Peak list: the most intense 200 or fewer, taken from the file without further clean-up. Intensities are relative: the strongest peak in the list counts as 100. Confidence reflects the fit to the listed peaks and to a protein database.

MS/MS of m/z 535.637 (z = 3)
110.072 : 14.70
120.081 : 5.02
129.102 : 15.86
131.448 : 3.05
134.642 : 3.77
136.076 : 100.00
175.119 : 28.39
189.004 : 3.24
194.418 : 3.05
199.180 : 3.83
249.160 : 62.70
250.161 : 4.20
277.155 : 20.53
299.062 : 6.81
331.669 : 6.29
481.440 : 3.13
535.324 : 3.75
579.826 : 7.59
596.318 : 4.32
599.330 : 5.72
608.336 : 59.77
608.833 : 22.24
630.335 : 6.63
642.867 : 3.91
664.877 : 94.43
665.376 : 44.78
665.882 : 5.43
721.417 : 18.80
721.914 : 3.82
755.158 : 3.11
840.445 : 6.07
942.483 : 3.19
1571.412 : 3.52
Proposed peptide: YLLGTSLARPC(+71.04)IAR (very low)
Peaks accounted for:
y1: 175.119
y5: 630.335
y10++: 579.826
y11++: 608.336
y12++: 664.877
y13++: 721.417
b2: 277.155
y7-NH3: 840.445
y11-H2O++: 599.330
a2: 249.160
imm(Y): 136.076
a2 isotope: 250.161
y11++ isotope: 608.833
y12++ isotope: 665.376
y12++ 2nd isotope: 665.882
y13++ isotope: 721.914

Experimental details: The material is from Homo sapiens. Enzymatic digestion was performed using trypsin. Acquired on Q Exactive HF.